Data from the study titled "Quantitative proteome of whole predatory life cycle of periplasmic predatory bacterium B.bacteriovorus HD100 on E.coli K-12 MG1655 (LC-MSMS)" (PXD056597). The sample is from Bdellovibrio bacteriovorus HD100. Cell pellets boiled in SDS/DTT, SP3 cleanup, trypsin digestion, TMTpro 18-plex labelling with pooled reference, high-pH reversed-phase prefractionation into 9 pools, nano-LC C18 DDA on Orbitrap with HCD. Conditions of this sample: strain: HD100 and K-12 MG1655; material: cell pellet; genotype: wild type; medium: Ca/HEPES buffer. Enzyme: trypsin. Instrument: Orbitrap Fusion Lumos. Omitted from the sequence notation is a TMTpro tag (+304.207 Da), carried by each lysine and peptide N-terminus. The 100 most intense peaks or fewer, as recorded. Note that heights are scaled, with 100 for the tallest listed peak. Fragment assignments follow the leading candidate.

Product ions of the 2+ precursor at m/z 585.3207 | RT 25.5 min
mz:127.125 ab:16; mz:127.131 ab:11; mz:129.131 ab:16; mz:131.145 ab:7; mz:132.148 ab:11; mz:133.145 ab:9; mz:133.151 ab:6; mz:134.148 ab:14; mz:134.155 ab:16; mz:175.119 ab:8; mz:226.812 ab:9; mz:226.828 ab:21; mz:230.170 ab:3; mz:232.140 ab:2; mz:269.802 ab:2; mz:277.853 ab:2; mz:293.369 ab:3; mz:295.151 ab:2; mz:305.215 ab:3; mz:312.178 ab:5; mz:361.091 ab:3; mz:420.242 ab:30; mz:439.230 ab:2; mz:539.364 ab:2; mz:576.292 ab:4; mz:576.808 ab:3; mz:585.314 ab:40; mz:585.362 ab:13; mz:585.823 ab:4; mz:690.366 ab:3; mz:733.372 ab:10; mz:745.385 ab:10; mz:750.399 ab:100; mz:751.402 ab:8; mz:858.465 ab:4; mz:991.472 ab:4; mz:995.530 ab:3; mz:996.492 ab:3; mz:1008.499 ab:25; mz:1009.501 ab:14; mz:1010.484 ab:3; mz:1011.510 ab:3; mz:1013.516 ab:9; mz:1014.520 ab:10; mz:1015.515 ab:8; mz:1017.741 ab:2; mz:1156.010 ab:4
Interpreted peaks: 175.119 y1+ +R, 312.178 y2+ +H, 750.399 y6+, 420.242 b1+ +D, 745.385 b4+ +PNN, 858.465 b5+ +I, 995.530 b6+ +H, 295.151 y2-NH3+, 733.372 y6-NH3+, 576.808 parent-NH3++, 439.230 PNNI internal, 576.292 PNNIH internal, 305.215 intact tag, 127.125 reporter ion, 127.131 reporter ion, 129.131 reporter ion, 131.145 reporter ion, 132.148 reporter ion, 133.145 reporter ion, 133.151 reporter ion, 134.148 reporter ion, 134.155 reporter ion, 751.402 y6+ M+1
Suggested sequence: DPNNIHR
Confidence: high, 85%
Also possible: other [very low, 15%]
Modified residues: only the fixed ones
Molecular formula: C43[13C]7H81N15[15N]2O15
Cleavages seen: 4 of 6
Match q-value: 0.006
Order not fixed by the main ion series: P2-N4